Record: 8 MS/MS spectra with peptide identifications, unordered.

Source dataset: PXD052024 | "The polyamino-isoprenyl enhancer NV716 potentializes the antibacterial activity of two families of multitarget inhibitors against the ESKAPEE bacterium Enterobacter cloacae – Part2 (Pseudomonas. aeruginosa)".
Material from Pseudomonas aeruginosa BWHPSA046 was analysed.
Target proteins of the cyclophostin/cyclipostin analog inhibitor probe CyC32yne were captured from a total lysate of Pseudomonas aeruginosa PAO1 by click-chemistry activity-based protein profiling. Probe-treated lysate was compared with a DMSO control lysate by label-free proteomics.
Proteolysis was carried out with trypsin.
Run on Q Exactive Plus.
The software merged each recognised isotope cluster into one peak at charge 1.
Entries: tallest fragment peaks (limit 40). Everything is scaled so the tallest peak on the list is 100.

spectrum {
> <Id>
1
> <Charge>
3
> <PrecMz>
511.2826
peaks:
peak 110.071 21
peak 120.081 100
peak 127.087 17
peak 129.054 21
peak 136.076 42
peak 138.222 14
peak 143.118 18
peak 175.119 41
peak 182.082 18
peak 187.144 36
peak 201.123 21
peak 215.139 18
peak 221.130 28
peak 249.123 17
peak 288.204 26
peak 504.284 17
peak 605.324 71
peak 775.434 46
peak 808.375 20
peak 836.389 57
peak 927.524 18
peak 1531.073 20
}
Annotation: 175.12 (y1 +R), 288.20 (y2 +L), 504.28 (y4 +SE), 605.32 (y5 +T), 775.43 (y7 +GL), 215.14 (b2 +IT), 927.52 (b10), 187.14 (a2)
Leading candidate: ITADSVGLGLTSELR
P(correct): 90%

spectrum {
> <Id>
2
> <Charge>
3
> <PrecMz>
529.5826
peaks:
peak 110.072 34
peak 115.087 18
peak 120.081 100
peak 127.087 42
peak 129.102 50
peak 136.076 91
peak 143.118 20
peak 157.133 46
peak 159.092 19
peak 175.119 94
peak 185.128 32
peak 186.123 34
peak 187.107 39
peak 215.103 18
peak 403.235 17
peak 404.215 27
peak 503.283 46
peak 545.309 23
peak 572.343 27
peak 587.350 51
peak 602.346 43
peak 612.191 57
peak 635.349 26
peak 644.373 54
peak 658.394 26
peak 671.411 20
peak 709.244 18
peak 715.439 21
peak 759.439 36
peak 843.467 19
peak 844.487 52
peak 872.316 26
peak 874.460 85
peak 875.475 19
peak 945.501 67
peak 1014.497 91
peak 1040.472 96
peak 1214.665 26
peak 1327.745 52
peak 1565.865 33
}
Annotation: 404.22 (y4), 503.28 (y5 +V), 715.44 (y7 +LV), 612.19 (b5), 709.24 (b6 +P), 872.32 (b7 +Y), 129.10 (y1-H2O), 572.34 (int PYLVV), 110.07 (imm(H)), 136.08 (imm(Y))
Leading candidate: HDEDDPYLVVAADK
P(correct): 90%

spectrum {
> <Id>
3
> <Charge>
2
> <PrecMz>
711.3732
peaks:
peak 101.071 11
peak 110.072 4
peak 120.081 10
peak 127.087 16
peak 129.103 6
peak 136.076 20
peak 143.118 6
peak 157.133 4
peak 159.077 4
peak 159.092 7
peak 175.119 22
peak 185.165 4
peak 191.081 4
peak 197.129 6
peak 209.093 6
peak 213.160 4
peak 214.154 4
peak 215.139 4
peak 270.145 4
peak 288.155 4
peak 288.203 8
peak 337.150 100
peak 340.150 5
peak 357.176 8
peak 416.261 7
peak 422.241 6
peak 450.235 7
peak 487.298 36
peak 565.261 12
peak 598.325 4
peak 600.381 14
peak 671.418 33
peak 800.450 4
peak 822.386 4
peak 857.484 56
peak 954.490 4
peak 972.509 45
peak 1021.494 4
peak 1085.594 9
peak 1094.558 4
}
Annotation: 175.12 (y1 +R), 288.20 (y2 +L), 416.26 (y3 +Q), 487.30 (y4 +A), 600.38 (y5 +I), 671.42 (y6 +A), 857.48 (y8 +GE), 972.51 (y9 +D), 1085.59 (y10 +L), 209.09 (b2 +(pyro)-QP), 337.15 (b3 +Q), 450.24 (b4 +L), 565.26 (b5 +D), 598.33 (y11-H2O(2+)), 191.08 (b2-H2O), 422.24 (a4), 357.18 (int QLD), 101.07 (imm(Q))
Leading candidate: (pyro)-QPQLDGEAIAQLR
P(correct): 99%

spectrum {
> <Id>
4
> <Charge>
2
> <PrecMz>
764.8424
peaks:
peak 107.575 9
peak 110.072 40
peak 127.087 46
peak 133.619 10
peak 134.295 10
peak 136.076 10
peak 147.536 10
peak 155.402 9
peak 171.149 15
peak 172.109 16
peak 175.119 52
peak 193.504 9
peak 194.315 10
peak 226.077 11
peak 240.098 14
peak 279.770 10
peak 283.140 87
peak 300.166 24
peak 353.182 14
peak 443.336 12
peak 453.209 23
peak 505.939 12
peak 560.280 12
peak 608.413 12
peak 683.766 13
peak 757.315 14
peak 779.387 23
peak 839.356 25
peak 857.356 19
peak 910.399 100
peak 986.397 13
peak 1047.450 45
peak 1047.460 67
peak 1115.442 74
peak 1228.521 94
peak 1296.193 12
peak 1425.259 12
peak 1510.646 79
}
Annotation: 175.12 (y1 +R), 839.36 (y7), 910.40 (y8 +A), 1047.46 (y9 +H), 240.10 (b2 +(pyro)-QQ), 353.18 (b3 +L), 110.07 (imm(H)), 136.08 (imm(Y))
Leading candidate: (pyro)-QQLEHADNNSYAR
P(correct): 99%

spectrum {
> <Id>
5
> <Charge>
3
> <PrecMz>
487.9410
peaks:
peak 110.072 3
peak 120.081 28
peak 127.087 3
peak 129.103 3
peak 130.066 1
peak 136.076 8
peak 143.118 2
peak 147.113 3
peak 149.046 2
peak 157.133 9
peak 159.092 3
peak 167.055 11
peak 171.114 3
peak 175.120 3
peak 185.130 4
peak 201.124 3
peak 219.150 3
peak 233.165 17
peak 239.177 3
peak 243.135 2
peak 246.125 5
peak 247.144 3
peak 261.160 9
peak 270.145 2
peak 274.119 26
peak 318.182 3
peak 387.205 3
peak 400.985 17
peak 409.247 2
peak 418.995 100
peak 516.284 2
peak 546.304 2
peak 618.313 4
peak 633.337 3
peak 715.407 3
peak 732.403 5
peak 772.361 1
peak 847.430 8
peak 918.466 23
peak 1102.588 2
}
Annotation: 147.11 (y1 +K), 409.25 (y3 +YV), 546.30 (y4 +H), 633.34 (y5 +S), 732.40 (y6 +V), 847.43 (y7 +D), 918.47 (y8 +A), 516.28 (y9(2+) +I), 1102.59 (y10 +A), 261.16 (b2 +LF), 129.10 (y1-H2O), 233.17 (a2), 318.18 (int FVA), 110.07 (imm(H)), 120.08 (imm(F)), 136.08 (imm(Y))
Leading candidate: LFVAIADVSHYVK
P(correct): 99%

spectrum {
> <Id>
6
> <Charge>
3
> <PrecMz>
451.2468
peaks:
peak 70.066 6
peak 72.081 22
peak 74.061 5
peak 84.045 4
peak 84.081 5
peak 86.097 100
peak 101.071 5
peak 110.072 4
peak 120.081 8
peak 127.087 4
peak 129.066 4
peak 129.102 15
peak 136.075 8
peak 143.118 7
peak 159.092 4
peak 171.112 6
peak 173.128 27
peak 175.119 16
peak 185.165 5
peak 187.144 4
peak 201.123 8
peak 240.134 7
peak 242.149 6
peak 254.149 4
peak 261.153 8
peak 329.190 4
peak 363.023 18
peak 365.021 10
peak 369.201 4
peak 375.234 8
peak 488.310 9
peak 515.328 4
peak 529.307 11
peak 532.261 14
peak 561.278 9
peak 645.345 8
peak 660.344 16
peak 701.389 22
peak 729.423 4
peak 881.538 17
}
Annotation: 175.12 (y1 +R), 375.23 (y3 +LS), 201.12 (b2 +SL), 254.15 (b3-H2O), 173.13 (a2), 143.12 (int AV-CO), 171.11 (int AV), 242.15 (int AAV), 72.08 (imm(V)), 74.06 (imm(T)), 86.10 (imm(L/I))
Leading candidate: SLAAVSSITM(ox)LSR
P(correct): 90%

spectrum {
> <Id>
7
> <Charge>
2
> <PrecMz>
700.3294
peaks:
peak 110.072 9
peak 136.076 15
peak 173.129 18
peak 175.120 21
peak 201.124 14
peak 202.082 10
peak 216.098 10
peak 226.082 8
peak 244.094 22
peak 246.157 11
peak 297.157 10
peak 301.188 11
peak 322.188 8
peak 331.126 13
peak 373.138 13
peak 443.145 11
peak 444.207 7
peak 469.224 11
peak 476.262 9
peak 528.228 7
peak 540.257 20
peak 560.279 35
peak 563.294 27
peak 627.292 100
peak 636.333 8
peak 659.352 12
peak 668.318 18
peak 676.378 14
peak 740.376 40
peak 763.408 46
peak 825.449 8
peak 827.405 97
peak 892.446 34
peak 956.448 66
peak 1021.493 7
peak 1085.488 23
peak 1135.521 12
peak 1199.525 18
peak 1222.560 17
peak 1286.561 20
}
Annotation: 175.12 (y1 +R), 322.19 (y2 +F), 469.22 (y3 +M(ox)), 540.26 (y4 +A), 627.29 (y5 +S), 740.38 (y6 +I), 827.41 (y7 +S), 956.45 (y8 +E), 1085.49 (y9 +E), 1199.53 (y10 +N), 1286.56 (y11 +S), 201.12 (b2 +IS), 444.21 (b4 +NE), 476.26 (y4-CH4SO), 563.29 (y5-CH4SO), 676.38 (y6-CH4SO), 763.41 (y7-CH4SO), 892.45 (y8-CH4SO), 1021.49 (y9-CH4SO), 1222.56 (y11-CH4SO), 297.16 (b3-H2O), 173.13 (a2), 202.08 (int SN), 216.10 (int NE-CO), 226.08 (int NE-H2O), 244.09 (int NE), 331.13 (int SNE)
Leading candidate: ISNEESISAM(ox)FR
P(correct): 99%

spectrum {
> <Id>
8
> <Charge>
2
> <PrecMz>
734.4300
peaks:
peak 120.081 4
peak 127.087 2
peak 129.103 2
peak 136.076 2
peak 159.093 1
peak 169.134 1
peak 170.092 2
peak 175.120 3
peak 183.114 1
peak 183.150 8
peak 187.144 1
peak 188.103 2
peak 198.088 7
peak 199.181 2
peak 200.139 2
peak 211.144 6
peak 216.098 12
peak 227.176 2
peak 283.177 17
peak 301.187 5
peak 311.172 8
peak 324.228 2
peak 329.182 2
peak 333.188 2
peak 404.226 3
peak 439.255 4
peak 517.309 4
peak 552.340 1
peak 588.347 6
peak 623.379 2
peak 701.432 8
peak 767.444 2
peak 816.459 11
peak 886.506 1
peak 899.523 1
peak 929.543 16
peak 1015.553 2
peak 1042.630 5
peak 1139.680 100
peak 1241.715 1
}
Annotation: 175.12 (y1 +R), 333.19 (y3 +TG), 404.23 (y4 +A), 517.31 (y5 +L), 588.35 (y6 +A), 701.43 (y7 +L), 816.46 (y8 +D), 929.54 (y9 +L), 1042.63 (y10 +I), 1139.68 (y11 +P), 216.10 (b3 +GGT), 329.18 (b4 +I), 198.09 (b3-H2O), 311.17 (b4-H2O), 188.10 (a3), 301.19 (a4), 183.15 (int IP-CO), 199.18 (int IL-CO), 211.14 (int IP), 227.18 (int IL), 324.23 (int IPI), 439.26 (int PILD), 552.34 (int PILDL), 623.38 (int PILDLA)
Leading candidate: GGTIPILDLALATGR
P(correct): 99%